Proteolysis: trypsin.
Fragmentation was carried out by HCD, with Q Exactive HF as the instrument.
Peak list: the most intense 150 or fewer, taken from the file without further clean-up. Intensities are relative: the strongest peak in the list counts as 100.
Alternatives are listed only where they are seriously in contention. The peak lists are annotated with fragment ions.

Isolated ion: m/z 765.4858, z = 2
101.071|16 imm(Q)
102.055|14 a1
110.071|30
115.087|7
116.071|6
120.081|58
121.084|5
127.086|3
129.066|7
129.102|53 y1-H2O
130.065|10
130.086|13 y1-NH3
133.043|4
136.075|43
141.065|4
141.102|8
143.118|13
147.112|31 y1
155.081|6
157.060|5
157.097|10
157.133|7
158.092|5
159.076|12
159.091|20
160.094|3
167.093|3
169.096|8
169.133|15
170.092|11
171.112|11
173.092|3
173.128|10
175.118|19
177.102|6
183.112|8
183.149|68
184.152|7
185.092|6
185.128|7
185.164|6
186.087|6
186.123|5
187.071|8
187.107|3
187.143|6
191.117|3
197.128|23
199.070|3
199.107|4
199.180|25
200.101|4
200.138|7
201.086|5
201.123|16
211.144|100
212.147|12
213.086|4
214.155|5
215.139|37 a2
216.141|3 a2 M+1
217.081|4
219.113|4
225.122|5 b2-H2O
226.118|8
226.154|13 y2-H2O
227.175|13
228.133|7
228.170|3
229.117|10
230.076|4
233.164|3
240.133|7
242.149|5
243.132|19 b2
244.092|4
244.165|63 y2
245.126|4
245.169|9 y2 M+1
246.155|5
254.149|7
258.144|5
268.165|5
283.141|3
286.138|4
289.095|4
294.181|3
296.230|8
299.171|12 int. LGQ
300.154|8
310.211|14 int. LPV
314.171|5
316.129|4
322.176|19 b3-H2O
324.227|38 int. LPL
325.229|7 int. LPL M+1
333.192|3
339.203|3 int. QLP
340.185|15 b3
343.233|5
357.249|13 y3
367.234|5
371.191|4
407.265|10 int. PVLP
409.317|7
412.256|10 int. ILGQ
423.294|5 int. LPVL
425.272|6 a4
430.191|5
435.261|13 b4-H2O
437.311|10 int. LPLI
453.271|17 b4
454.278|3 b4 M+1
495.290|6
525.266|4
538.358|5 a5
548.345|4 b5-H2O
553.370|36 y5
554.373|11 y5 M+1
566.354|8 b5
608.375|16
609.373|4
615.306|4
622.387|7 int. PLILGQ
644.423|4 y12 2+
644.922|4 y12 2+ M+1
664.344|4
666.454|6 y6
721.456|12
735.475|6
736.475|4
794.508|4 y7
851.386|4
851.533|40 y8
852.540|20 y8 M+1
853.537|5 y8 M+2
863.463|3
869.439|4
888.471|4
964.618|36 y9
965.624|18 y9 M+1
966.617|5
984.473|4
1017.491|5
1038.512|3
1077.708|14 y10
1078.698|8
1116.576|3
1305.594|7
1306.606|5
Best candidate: ELPLILGQLPVLPK
How sure: 0.99
Mods: none
Formula: C74H128N16O18
Precursor mass error: -1.4 ppm
Explained intensity: 42%
Cleavages seen: 11 of 13
Neutral mass: 1528.957 Da
Residues whose order the peaks leave open: E1-L2, P10-V11